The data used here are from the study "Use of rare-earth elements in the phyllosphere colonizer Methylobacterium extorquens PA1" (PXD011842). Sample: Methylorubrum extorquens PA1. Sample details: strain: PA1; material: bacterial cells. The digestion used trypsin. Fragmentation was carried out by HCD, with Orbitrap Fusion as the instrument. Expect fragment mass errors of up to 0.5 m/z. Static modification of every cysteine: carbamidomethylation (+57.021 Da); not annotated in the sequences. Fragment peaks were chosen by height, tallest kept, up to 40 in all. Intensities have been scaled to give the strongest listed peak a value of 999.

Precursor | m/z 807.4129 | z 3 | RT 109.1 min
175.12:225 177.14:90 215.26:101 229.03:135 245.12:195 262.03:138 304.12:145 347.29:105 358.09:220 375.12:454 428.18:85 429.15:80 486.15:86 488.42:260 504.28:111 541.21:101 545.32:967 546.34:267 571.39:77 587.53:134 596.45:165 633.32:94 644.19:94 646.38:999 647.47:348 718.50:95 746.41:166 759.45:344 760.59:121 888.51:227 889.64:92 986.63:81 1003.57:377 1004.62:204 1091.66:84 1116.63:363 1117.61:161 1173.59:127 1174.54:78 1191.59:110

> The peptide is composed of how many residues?
Residues: 22.

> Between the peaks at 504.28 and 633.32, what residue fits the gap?
Gap of 129.04 observed, consistent with residue mass 129.04 for glutamate (E).

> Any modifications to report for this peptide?
No, none to report.

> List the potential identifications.
GFGLEEISEQTILDELTGIAER
ID confidence: secure
Not ruled out: -

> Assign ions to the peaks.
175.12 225 y1
177.14 90 a2
215.26 101 ?
229.03 135 ?
245.12 195 b3-NH3 or y4^2
262.03 138 b3
304.12 145 y2
347.29 105 ?
358.09 220 ?
375.12 454 y3 or b4
428.18 85 ?
429.15 80 ?
486.15 86 ?
488.42 260 y4
504.28 111 b5
541.21 101 ?
545.32 967 y5
546.34 267 y5 13C
571.39 77 ?
587.53 134 b11-H2O^2
596.45 165 b11^2
633.32 94 b6
644.19 94 ?
646.38 999 y6
647.47 348 y6 13C
718.50 95 ?
746.41 166 b7
759.45 344 y7
760.59 121 y7 13C
888.51 227 y8
889.64 92 y8 13C
986.63 81 ?
1003.57 377 y9
1004.62 204 y9 13C
1091.66 84 ?
1116.63 363 y10
1117.61 161 y10 13C
1173.59 127 ?
1174.54 78 ?
1191.59 110 b11

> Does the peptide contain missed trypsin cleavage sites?
No, none.